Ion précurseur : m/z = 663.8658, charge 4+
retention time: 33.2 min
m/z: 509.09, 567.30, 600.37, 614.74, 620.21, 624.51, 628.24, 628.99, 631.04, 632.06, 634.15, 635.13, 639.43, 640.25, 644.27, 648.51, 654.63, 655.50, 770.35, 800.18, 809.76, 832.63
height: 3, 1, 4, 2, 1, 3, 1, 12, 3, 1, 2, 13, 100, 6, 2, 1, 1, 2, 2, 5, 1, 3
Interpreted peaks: {"b9++": 628.99, "p-H3PO4++++": 639.43}
Proposed peptide: [+229.1629]-SSPASK[+229.1629]PGST[+79.9663]PSRPSSAK[+229.1629]R
Match confidence: outside chance
Next best: [+229.1629]-SS[+79.9663]PASK[+229.1629]PGSTPSRPSSAK[+229.1629]R (outside chance); [+229.1629]-SSPASK[+229.1629]PGSTPSRPSS[+79.9663]AK[+229.1629]R (outside chance); [+229.1629]-SSPASK[+229.1629]PGSTPSRPS[+79.9663]SAK[+229.1629]R (outside chance)
Same sequence; the site is what is uncertain.

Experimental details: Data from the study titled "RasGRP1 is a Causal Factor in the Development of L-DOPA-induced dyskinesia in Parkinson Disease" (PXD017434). Sample from Mus musculus. The digesting enzyme was trypsin. Instrument and fragmentation method: Orbitrap Fusion, CID. Fragment masses are of low resolution, good to about 0.5 m/z.